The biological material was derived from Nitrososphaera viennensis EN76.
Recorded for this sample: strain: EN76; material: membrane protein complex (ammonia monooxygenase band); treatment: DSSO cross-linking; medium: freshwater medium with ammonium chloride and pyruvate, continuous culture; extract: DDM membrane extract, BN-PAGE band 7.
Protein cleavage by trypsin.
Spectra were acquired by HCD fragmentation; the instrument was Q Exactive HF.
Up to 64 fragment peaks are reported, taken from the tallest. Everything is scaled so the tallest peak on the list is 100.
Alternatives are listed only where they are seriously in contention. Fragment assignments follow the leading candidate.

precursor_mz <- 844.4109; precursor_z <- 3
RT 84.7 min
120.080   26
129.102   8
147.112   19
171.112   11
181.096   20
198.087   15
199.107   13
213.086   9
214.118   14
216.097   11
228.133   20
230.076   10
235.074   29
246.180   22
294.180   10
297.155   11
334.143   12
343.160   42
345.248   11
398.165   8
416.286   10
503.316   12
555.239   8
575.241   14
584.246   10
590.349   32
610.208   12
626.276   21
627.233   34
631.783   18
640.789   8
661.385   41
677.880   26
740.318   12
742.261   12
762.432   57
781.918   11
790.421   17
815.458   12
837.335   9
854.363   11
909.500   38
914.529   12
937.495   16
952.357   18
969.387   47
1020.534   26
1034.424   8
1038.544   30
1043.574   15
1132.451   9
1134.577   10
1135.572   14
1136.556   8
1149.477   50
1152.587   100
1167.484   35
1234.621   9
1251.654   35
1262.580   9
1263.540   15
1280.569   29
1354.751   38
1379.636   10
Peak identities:
  120.080 imm. F
  129.102 y1-H2O
  147.112 y1
  171.112 internal AV
  181.096 internal PT-H2O
  199.107 internal PT
  213.086 internal DP
  214.118 internal VN
  228.133 b2
  230.076 internal ND
  246.180 y2
  343.160 b3
  345.248 y3
  398.165 internal PDAN
  416.286 y4
  503.316 y5
  555.239 b5
  590.349 y6
  626.276 b6
  627.233 internal PDANND
  661.385 y7
  740.318 b7
  762.432 y8
  781.918 y15 2+
  837.335 b8-NH3
  854.363 b8
  909.500 y9
  952.357 b9-NH3
  969.387 b9
  1020.534 y10-H2O
  1038.544 y10
  1134.577 y11-H2O
  1149.477 b11-H2O
  1152.587 y11
  1167.484 b11
  1234.621 y12-NH3
  1251.654 y12
  1263.540 b12-NH3
  1280.569 b12
  1379.636 b13
Putative peptide: INDPDANNDPTLVNT(+27.99)FTASSAVVK
Estimated confidence: strong
Lower-ranked matches: INDPDANNDPTLVNTFT(+27.99)ASSAVVK [very weak]
The peaks do not settle the modification site.
Mods: formylation on T15
Formula: C108H171N29O41
Intensity explained: 73%
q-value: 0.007
Measured neutral mass: 2530.211 Da
Order not fixed by the main ion series: I1-N2, P4-D5, P10-T11